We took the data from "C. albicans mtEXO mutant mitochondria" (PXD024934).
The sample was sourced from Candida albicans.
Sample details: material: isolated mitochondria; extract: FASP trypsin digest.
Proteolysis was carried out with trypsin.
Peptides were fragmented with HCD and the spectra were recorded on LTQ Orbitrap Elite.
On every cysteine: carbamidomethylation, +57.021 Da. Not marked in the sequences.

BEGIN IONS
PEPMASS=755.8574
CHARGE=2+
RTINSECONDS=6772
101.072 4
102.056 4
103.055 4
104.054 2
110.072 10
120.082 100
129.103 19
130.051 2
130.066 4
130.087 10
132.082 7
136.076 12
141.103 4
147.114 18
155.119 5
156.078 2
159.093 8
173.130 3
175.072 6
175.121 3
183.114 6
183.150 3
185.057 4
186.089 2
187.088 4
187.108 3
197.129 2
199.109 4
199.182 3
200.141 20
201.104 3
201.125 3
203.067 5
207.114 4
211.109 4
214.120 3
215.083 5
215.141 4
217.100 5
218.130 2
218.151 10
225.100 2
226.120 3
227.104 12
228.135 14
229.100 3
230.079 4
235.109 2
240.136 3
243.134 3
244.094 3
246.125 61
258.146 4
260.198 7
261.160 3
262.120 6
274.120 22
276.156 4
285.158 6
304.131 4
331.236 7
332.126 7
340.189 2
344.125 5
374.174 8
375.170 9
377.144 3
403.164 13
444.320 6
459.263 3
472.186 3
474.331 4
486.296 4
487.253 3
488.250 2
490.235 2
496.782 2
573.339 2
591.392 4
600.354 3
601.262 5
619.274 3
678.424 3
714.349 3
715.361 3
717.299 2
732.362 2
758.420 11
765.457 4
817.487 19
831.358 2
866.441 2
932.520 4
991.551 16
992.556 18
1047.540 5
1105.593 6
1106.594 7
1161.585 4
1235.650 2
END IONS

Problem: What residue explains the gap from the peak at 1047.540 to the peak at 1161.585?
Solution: They sit 114.045 apart, and that matches asparagine (N) (residue mass 114.043).

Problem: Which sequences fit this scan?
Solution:
  DSFNDDPEFLLAK (high)

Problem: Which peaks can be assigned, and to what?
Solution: 102.056: immonium E | 120.082: immonium F | 129.103: y1-H2O | 130.087: y1-NH3 | 147.114: y1 | 175.072: a2 | 185.057: b2-H2O | 200.141: y2-H2O | 201.125: y2-NH3 | 203.067: b2 | 218.151: y2 | 331.236: y3 | 332.126: b3-H2O | 374.174: internal PEF | 444.320: y4 | 591.392: y5 | 817.487: y7 | 932.520: y8 | 1047.540: y9 | 1161.585: y10

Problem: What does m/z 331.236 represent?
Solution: The peak at m/z 331.236 is assigned to y3, which represents the last 3 residues (LAK), charge 1+.